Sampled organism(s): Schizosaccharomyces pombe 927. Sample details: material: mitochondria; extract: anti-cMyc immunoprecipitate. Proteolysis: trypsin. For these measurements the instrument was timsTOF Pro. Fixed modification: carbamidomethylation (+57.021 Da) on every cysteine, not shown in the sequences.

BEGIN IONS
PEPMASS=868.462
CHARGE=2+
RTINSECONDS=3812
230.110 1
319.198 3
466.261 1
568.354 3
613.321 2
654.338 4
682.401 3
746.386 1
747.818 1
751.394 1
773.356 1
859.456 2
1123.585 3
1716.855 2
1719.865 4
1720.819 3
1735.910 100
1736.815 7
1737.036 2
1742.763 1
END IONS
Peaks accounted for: 319.198 -> y3, 466.261 -> y4, 568.354 -> b5, 682.401 -> b6, 859.456 -> precursor-H2O 2+, 1123.585 -> b10, 1735.910 -> precursor
Top candidate: RQAVINPENTFFATK (strong)
PTMs: none
Formula: C78H122N22O23
Monoisotopic mass: 1734.9053 Da
Explained intensity: 79%
Bond coverage: 5 of 14
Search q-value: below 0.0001
Species: Schizosaccharomyces pombe
Measured neutral mass: 1734.909 Da
Residues whose order the peaks leave open: R1-I5, P7-T10, A13-K15